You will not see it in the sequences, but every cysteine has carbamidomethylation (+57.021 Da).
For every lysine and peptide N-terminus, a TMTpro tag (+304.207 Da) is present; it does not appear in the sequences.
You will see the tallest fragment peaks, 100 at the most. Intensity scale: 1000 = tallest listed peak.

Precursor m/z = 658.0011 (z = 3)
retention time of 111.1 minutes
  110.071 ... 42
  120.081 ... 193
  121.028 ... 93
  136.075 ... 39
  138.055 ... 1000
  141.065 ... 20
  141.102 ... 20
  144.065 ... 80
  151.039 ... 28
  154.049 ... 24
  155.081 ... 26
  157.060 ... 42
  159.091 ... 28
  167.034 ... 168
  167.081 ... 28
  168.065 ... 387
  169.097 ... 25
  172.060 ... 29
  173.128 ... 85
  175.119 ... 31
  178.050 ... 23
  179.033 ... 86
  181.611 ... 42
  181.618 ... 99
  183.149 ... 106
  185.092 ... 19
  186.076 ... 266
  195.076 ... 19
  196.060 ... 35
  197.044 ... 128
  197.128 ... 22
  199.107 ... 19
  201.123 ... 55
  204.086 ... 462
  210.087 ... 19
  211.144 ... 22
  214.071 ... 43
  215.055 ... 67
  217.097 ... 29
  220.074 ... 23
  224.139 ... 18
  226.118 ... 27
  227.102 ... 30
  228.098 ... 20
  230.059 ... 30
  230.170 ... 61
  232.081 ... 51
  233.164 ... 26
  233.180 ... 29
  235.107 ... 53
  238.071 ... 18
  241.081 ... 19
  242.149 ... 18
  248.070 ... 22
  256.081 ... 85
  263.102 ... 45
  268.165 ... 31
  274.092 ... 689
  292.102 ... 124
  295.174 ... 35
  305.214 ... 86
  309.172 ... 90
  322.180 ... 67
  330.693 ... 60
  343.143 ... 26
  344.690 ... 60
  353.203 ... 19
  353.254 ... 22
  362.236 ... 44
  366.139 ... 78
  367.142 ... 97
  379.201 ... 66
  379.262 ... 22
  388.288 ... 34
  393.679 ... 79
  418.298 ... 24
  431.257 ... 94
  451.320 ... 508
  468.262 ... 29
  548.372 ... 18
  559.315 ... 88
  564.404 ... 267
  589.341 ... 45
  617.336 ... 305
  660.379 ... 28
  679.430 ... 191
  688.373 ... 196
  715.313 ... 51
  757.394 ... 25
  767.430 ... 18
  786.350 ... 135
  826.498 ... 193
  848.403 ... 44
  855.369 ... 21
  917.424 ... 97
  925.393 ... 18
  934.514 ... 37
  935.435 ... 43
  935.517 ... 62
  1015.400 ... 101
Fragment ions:
451.320 → y1
617.336 → b3-H3PO4
564.404 → y2
688.373 → b4-H3PO4
120.081 → imm F
826.498 → y4
679.430 → y3
786.350 → b4
1015.400 → b6-H2O
431.257 → b2-H3PO4
305.214 → cleaved tag
715.313 → b3
848.403 → b5-H3PO4
362.236 → b1
935.435 → b6-H3PO4
159.091 → imm W
Assignment: GS[+79.9663]WACSIFDLK
P(correct): 99%
Modifications: phosphorylation on S2 | Elemental formula: C74[13C]14H137N16[15N]4O26PS | Calculated monoisotopic mass: 1970.9822 Da | Error: -0.4 ppm | Share of listed intensity explained: 28% | Backbone bonds with an ion: 7 of 10 | Taxon: Homo sapiens

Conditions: The biological material was derived from Homo sapiens. The sample: strain: RPE1; material: cells; tmt mix: wild type and Cdh1 mutant, barasertib and untreated. For digestion, trypsin was used. Measured on Orbitrap Eclipse (HCD).